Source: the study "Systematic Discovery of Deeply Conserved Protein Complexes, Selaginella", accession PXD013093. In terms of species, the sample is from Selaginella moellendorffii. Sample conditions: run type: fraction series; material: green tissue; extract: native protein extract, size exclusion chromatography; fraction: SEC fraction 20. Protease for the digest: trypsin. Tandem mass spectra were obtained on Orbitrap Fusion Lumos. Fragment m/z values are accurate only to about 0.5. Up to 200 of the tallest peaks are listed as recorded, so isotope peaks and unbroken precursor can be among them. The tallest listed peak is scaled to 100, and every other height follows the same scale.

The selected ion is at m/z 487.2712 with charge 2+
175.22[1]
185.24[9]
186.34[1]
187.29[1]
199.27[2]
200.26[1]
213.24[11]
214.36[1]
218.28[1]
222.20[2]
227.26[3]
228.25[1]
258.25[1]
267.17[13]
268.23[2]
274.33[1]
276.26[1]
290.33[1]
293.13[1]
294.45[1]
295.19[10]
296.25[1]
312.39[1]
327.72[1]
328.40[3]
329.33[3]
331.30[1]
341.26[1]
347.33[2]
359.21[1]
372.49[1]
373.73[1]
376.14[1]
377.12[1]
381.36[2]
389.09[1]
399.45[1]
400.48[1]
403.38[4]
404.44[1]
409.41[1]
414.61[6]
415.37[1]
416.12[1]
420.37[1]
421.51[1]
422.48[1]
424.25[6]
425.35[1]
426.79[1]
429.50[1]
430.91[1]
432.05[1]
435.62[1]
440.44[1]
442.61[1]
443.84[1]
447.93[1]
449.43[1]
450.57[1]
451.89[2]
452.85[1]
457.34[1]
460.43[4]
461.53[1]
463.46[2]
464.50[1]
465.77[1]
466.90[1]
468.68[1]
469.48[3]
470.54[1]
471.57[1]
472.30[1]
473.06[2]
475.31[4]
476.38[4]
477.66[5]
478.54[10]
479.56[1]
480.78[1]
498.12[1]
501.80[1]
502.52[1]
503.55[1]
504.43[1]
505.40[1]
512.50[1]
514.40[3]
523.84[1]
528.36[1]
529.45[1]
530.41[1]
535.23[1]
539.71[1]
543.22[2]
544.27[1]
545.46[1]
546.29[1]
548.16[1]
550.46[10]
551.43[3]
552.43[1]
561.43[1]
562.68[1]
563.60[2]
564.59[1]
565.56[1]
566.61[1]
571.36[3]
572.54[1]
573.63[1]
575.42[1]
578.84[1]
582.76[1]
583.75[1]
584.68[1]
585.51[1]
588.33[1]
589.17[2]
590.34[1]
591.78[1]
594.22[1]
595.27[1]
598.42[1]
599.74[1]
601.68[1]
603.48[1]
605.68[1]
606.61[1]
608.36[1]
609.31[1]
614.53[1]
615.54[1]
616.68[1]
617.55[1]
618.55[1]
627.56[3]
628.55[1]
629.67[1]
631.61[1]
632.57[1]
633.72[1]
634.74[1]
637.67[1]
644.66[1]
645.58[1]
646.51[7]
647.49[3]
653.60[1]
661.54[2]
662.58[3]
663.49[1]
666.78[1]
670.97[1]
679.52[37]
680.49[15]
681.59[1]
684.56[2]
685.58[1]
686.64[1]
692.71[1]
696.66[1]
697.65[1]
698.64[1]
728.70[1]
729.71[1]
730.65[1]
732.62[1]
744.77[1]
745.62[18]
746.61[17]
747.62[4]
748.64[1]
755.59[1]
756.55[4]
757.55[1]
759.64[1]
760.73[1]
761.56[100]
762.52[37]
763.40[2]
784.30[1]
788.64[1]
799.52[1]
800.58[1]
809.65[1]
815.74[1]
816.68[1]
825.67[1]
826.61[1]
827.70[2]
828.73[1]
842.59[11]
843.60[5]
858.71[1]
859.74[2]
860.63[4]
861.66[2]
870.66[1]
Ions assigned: 460.43 y4, 646.51 y5 +W, 761.56 y6 +D, 381.36 y6++, 860.63 y7 +V, 213.24 b2 +LV, 328.40 b3 +D, 514.40 b4 +W, 627.56 b5 +I, 756.55 b6 +E, 842.59 y7-H2O, 185.24 a2, 478.54 precursor-H2O++, 461.53 y4 M+1, 628.55 b5 M+1, 647.49 y5 M+1, 757.55 b6 M+1, 762.52 y6 M+1, 861.66 y7 M+1
Best match: LVDWIEAK, probability 0.99
PTMs: none
Formula: C46H72N10O13
Theoretical neutral mass: 972.5280 Da
Intensity explained: 42%
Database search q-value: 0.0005
Measured neutral mass: 972.528 Da
Residues the ladder does not order: A7-K8